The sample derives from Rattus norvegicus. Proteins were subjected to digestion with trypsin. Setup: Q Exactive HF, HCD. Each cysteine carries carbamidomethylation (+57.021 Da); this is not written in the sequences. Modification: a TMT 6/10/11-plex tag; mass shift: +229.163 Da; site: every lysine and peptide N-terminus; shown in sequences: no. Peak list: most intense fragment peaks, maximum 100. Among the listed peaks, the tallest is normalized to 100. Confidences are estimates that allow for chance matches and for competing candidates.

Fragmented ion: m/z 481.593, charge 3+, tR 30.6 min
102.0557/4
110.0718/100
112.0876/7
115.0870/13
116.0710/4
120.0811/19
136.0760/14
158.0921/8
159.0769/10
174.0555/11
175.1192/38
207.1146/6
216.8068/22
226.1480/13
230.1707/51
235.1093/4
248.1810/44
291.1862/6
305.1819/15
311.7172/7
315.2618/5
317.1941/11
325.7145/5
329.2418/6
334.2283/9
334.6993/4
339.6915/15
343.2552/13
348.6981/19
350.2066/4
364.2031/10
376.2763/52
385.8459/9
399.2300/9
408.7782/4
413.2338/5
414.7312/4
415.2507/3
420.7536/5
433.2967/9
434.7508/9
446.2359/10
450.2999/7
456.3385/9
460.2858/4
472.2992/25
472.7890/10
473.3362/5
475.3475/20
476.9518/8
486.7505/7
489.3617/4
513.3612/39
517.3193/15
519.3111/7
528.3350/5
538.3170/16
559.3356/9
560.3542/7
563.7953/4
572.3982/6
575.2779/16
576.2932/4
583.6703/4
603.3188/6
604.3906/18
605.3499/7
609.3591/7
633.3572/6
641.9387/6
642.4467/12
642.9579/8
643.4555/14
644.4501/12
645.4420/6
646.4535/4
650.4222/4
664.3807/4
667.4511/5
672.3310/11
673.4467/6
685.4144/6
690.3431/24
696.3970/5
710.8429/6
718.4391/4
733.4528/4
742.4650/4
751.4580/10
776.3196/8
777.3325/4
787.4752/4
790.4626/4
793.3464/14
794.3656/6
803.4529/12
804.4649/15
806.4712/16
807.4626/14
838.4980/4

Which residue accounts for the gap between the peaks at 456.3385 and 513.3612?
They sit 57.0227 apart, and that matches glycine (G) (residue mass 57.0215).

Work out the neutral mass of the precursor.
Neutral mass = 3 × (m/z − 1.00728) = 1441.757 Da.

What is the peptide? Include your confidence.
LLGHW(diox)EEAAR (fairly high)

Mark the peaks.
H immonium at 110.0718, whole tag at 230.1707, b(3) at 513.3612, y(1) at 175.1192, y(5) at 575.2779, y(6) at 793.3464, b(1) at 343.2552, y(3) at 317.1941, y(4) at 446.2359, b(2) at 456.3385, b(5)++ at 434.7508, y(1)-NH3 at 158.0921, y(6)-NH3 at 776.3196, R-NH3 immonium at 112.0876, a(1) at 315.2618, b(4)++ at 325.7145, b(7)++ at 563.7953, b(4) at 650.4222, E immonium at 102.0557

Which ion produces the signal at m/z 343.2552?
Assignment for m/z 343.2552: b(1), i.e. the first residue (L), charge 1+.

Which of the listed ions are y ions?
y1, y3, y4, y5 and y6.

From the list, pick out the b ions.
b1, b2, b3, b4, b5 and b7.

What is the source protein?
Hsc70-interacting protein (St13, P50503), residues 193 to 202.